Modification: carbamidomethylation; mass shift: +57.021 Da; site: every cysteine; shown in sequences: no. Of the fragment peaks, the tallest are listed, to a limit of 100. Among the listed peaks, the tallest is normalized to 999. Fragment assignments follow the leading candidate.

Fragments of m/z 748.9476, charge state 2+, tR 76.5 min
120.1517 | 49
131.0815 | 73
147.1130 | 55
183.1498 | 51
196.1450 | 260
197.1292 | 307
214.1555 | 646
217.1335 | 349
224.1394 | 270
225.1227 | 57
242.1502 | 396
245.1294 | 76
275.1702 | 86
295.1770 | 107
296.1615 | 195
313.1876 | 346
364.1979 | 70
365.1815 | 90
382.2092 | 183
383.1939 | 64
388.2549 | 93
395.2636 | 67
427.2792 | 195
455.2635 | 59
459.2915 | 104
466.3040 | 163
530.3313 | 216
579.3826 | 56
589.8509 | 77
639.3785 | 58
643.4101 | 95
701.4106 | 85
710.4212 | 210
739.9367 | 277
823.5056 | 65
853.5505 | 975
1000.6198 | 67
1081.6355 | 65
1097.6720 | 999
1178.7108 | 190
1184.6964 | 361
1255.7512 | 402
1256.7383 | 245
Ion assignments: 147.11: y1, 214.16: a2, 217.13: internal PF-CO, 224.14: b2-H2O, 225.12: b2-NH3, 242.15: b2, 245.13: internal PF, 275.17: y3, 295.18: b3-H2O, 296.16: b3-NH3, 313.19: b3, 382.21: b4-H2O, 383.19: b4-NH3, 388.25: y4, 395.26: internal PLLA, 427.28: y9++, 455.26: internal PFPL, 459.29: y5, 466.30: internal PLLAA, 530.33: y6, 579.38: internal PLLAAI, 643.41: y7, 739.94: precursor-H2O++, 853.55: y9, 1000.62: y10, 1097.67: y11, 1184.70: y12, 1255.75: y13
Matches: {"QLASPFPLLAAIGAK": "99%"}
Elemental formula: C71H117N17O18
Precursor error: +2.9 ppm
From protein: Bacterial luciferase family protein (BruAb1_2026, Q57AK7)
Location: 55-69
Taxon: Brucella abortus
Precursor neutral mass: 1495.881 Da
Stretches of unproven order: Q1-L2, P7-L8, G13-A14

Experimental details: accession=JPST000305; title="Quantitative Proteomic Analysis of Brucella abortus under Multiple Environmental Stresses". Organism of origin: Brucella abortus. Conditions of this sample: strain: 104-M; material: cells. Peptides were generated by digestion with trypsin. Recorded on Q Exactive.